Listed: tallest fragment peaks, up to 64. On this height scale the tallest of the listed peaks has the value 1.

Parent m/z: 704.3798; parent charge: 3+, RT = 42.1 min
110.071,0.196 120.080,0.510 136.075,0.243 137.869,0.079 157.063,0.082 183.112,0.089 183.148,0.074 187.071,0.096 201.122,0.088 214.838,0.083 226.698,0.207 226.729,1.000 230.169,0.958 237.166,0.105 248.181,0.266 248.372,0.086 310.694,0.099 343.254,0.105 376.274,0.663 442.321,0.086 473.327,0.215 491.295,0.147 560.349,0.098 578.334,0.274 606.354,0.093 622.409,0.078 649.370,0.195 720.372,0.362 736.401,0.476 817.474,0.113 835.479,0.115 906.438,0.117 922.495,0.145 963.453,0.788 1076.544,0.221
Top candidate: [TMT6plex]-FDIDAN[Deamidated]GILSVSASDK[TMT6plex], 98%
Modifications: a TMT 6/10/11-plex tag on the N-terminus, deamidation on N6 and a TMT 6/10/11-plex tag on K16 | Monoisotopic mass: 2110.1200 Da | Mass error: -1.1 ppm | Matched intensity: 61% | Precursor neutral mass: 2110.118 Da | Residues the ladder does not order: F1-D4, A5-N6
Explained peaks: 120.080 immonium F, 183.112 internal-LS-18, 187.071 internal-DA, 201.122 internal-LS, 230.169 cleaved tag, 376.274 y1, 491.295 y2, 578.334 y3, 649.370 y4, 720.372 b4, 736.401 y5, 835.479 y6, 906.438 b6, 922.495 y7, 963.453 b7, 1076.544 b8

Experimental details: Origin (species): Arabidopsis thaliana. Sample details: material: whole seedlings. Proteins were proteolysed with trypsin. Instrument and fragmentation method: Q Exactive, HCD.